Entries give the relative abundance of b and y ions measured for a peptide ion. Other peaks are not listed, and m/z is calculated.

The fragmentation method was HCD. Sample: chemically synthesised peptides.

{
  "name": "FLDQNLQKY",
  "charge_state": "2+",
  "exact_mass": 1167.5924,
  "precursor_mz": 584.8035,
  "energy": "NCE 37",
  "mzs": [182.08, 261.16, 310.18, 376.19, 438.23, 504.25, 551.32, 618.29, 665.36, 731.37, 793.42, 908.45, 1021.53],
  "intensities": [182, 446, 999, 210, 240, 71, 128, 89, 127, 48, 83, 308, 72],
  "label": ["y1", "b2", "y2", "b3", "y3", "b4", "y4", "b5", "y5", "b6", "y6", "y7", "y8"]
}

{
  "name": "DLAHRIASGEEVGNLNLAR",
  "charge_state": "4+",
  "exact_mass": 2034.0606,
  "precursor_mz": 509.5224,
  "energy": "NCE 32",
  "mzs": [175.12, 180.12, 229.12, 237.15, 246.16, 293.69, 297.16, 300.16, 353.70, 359.24, 389.22, 432.74, 437.21, 461.25, 473.28, 521.60, 525.77, 586.37, 590.29, 593.32, 639.83, 668.34, 700.41, 706.40, 725.36, 757.43, 777.44, 781.90, 856.50, 864.47, 921.49, 1050.53, 1179.58, 1335.67],
  "intensities": [150, 6, 80, 15, 185, 20, 14, 18, 15, 284, 26, 27, 27, 65, 575, 11, 380, 200, 999, 45, 180, 243, 104, 39, 160, 161, 89, 16, 14, 22, 18, 76, 113, 14],
  "label": ["y1", "y3++", "b2", "y4++", "y2", "y5++", "b5++", "b3", "b6++", "y3", "b7++", "b8++", "b4", "b9++", "y4", "b15+++", "b10++", "y5", "b11++", "b5", "b12++", "b13++", "y6", "b6", "b14++", "y7", "b7", "b15++", "y8", "b8", "b9", "b10", "b11", "b13"]
}

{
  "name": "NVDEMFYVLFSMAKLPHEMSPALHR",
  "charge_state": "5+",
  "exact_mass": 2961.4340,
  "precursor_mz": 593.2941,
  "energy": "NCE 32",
  "mzs": [175.12, 214.12, 297.18, 312.18, 329.15, 425.26, 458.19, 470.74, 539.27, 539.95, 568.96, 587.79, 589.23, 593.35, 617.98, 644.33, 655.68, 680.38, 688.70, 708.38, 743.06, 743.90, 792.08, 809.42, 811.42, 835.76, 852.94, 926.47, 940.47, 983.01, 1032.55, 1174.58, 1287.66],
  "intensities": [91, 146, 57, 30, 30, 24, 77, 23, 52, 42, 127, 137, 65, 999, 246, 85, 195, 118, 177, 83, 139, 173, 115, 97, 160, 38, 319, 268, 96, 172, 43, 176, 28],
  "label": ["y1", "b2", "y5++", "y2", "b3", "y3", "b4", "y8++", "y9++", "y14+++", "y15+++", "y10++", "b5", "y5", "y16+++", "y11++", "y17+++", "y6", "y18+++", "y12++", "y19+++", "y13++", "y20+++", "y14++", "y7", "y21+++", "y15++", "y16++", "y8", "y17++", "y18++", "y10", "y11"]
}

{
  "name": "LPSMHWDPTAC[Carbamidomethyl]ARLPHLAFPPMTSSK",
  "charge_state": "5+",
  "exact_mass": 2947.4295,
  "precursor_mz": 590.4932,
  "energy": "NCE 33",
  "mzs": [147.11, 211.14, 321.18, 325.66, 374.19, 422.22, 434.19, 508.57, 546.26, 624.30, 650.32, 694.69, 747.37, 762.35, 818.89, 867.38, 894.44, 935.95, 965.48],
  "intensities": [219, 183, 44, 51, 683, 132, 92, 82, 102, 332, 580, 119, 999, 314, 142, 88, 237, 130, 176],
  "label": ["y1", "b2", "y3", "y6++", "y7++", "y4", "b7++", "b13+++", "b14+++", "b16+++", "y6", "y19+++", "y7", "b13++", "b14++", "b7", "y8", "b16++", "y9"]
}

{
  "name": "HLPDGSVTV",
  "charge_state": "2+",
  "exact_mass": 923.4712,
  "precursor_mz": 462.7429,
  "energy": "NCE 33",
  "mzs": [110.07, 118.09, 219.13, 251.15, 304.15, 404.20, 463.23, 520.25, 607.28, 706.35, 807.40],
  "intensities": [166, 394, 964, 999, 12, 59, 36, 108, 468, 336, 68],
  "label": ["H immonium", "y1", "y2", "b2", "b6++", "b8++", "b4", "b5", "b6", "b7", "b8"]
}

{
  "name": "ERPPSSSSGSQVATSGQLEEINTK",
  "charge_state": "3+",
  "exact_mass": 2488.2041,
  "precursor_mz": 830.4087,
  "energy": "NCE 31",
  "mzs": [147.11, 248.16, 286.15, 362.20, 443.21, 475.29, 486.72, 550.75, 600.29, 604.33, 635.80, 733.37, 741.35, 828.38, 846.46, 885.41, 972.44, 974.52, 1031.54, 1100.50, 1102.54, 1118.57, 1199.57, 1219.62, 1270.60, 1290.65],
  "intensities": [127, 168, 325, 535, 157, 348, 223, 501, 333, 367, 194, 429, 176, 137, 497, 248, 296, 202, 591, 999, 123, 512, 430, 679, 227, 532],
  "label": ["y1", "y2", "b2", "y3", "b9++", "y4", "b10++", "b11++", "b12++", "y5", "b13++", "y6", "b7", "b8", "y7", "b9", "b10", "y8", "y9", "b11", "y22++", "y10", "b12", "y11", "b13", "y12"]
}

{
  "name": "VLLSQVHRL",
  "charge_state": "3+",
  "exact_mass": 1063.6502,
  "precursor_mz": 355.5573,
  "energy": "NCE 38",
  "mzs": [132.10, 213.13, 213.16, 262.67, 288.20, 326.70, 370.21, 425.26, 426.76, 483.30, 524.33, 652.39, 739.42, 852.51],
  "intensities": [18, 92, 90, 33, 330, 13, 78, 766, 8, 9, 710, 303, 999, 108],
  "label": ["y1", "y3++", "b2", "y4++", "y2", "y5++", "y6++", "y3", "y7++", "y8++", "y4", "y5", "y6", "y7"]
}

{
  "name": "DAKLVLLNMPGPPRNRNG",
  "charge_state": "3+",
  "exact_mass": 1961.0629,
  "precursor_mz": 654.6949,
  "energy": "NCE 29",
  "mzs": [187.07, 315.17, 428.25, 482.76, 527.32, 548.28, 605.30, 640.40, 661.84, 718.38, 767.92, 810.43, 824.46, 867.45, 888.51],
  "intensities": [94, 101, 310, 85, 118, 62, 235, 34, 330, 807, 999, 39, 687, 33, 51],
  "label": ["b2", "b3", "b4", "y9++", "b5", "y10++", "y11++", "b6", "y12++", "y13++", "y14++", "y7", "y15++", "y8", "y16++"]
}

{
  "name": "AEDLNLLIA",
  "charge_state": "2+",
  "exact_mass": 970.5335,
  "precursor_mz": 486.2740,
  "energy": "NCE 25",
  "mzs": [201.09, 203.14, 316.11, 429.20, 543.24, 656.33, 769.41],
  "intensities": [105, 693, 56, 54, 143, 999, 786],
  "label": ["b2", "y2", "b3", "b4", "b5", "b6", "b7"]
}

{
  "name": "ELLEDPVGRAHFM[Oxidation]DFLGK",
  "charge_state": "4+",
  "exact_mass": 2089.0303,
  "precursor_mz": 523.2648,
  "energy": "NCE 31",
  "mzs": [147.11, 159.11, 204.13, 243.13, 317.22, 437.21, 464.29, 497.59, 535.93, 578.95, 616.64, 647.82, 654.34, 697.34, 697.36, 726.35, 745.88, 803.40, 867.92, 873.42],
  "intensities": [238, 21, 191, 351, 65, 45, 113, 999, 390, 276, 189, 264, 34, 193, 193, 81, 552, 211, 77, 223],
  "label": ["y1", "y3++", "y2", "b2", "y3", "y7++", "y4", "y13+++", "y14+++", "y15+++", "y16+++", "y11++", "y17+++", "b6", "y12++", "y6", "y13++", "y14++", "y15++", "y7"]
}

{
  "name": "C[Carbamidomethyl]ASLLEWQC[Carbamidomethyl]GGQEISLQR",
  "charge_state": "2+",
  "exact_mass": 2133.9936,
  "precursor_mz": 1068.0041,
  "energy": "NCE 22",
  "mzs": [175.12, 303.18, 319.11, 416.26, 432.19, 503.29, 545.28, 616.38, 674.32, 745.42, 860.40, 930.50, 952.47, 987.52, 1147.55, 1275.61, 1461.69, 1519.63, 1590.73, 1632.71],
  "intensities": [115, 270, 73, 129, 210, 999, 301, 105, 419, 122, 277, 103, 252, 432, 796, 659, 856, 118, 653, 370],
  "label": ["y1", "y2", "b3", "y3", "b4", "y4", "b5", "y5", "b6", "y6", "b7", "y8", "y16++", "y9", "y10", "y11", "y12", "b13", "y13", "b14"]
}

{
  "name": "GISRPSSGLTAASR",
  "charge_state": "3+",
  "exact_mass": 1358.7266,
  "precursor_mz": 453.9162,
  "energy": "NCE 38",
  "mzs": [171.11, 175.12, 202.62, 253.14, 258.14, 262.15, 333.19, 371.70, 404.23, 414.25, 473.75, 478.76, 505.27, 514.28, 551.80, 595.32, 598.33, 618.36, 675.38, 685.36, 742.38, 762.41, 849.44, 855.47, 946.50, 956.52],
  "intensities": [127, 472, 13, 28, 27, 161, 677, 39, 874, 225, 46, 7, 999, 6, 29, 693, 44, 57, 68, 120, 775, 51, 52, 144, 193, 12],
  "label": ["b2", "y1", "y4++", "y5++", "b3", "y2", "y3", "b8++", "y4", "b4", "y10++", "b10++", "y5", "b11++", "y11++", "y12++", "b6", "y6", "y7", "b7", "b8", "y8", "y9", "b9", "y10", "b10"]
}

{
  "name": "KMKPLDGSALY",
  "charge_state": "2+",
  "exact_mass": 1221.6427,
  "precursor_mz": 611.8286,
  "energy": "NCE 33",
  "mzs": [182.08, 260.14, 295.17, 388.24, 429.23, 464.75, 521.29, 598.37, 713.40, 770.42, 835.42, 857.45, 928.49, 963.51, 1041.58, 1094.56],
  "intensities": [887, 191, 409, 265, 58, 317, 124, 212, 170, 60, 199, 105, 999, 71, 365, 52],
  "label": ["y1", "b2", "y2", "b3", "b8++", "b9++", "b10++", "b5", "b6", "b7", "y8", "b8", "b9", "y9", "b10", "y10"]
}